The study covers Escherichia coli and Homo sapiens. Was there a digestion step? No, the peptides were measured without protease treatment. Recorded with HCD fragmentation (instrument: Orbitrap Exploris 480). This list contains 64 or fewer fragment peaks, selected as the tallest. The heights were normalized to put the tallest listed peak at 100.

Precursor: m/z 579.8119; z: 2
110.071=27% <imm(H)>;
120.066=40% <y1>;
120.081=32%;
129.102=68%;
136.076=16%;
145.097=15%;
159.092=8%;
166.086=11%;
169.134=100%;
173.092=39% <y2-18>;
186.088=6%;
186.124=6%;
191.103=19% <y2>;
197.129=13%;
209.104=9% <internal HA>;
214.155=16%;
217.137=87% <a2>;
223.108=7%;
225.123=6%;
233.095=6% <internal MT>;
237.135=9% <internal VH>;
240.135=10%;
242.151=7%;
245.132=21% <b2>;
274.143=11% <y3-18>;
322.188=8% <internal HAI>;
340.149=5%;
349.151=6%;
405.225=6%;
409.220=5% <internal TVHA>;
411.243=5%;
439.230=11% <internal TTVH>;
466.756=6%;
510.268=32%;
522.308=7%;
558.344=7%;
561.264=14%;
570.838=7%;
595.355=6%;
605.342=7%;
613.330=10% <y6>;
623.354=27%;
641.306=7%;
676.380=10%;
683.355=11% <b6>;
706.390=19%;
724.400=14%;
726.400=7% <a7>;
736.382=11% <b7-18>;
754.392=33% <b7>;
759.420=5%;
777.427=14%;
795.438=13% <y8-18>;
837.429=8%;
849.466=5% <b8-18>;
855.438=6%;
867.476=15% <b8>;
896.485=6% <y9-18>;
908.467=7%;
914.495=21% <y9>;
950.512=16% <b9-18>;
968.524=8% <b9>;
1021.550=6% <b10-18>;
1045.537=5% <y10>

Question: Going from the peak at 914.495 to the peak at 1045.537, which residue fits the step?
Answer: Observed difference: 131.042. Matching residue: methionine (M). Residue mass: 131.040.

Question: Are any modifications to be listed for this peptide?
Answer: Negative.

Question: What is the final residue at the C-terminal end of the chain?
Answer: Threonine, written T.

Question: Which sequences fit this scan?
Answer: LMTTVHAITAT
Estimated probability: 0.99
Alternatives: none close

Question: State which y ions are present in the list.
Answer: y1, y2, y6, y9 and y10.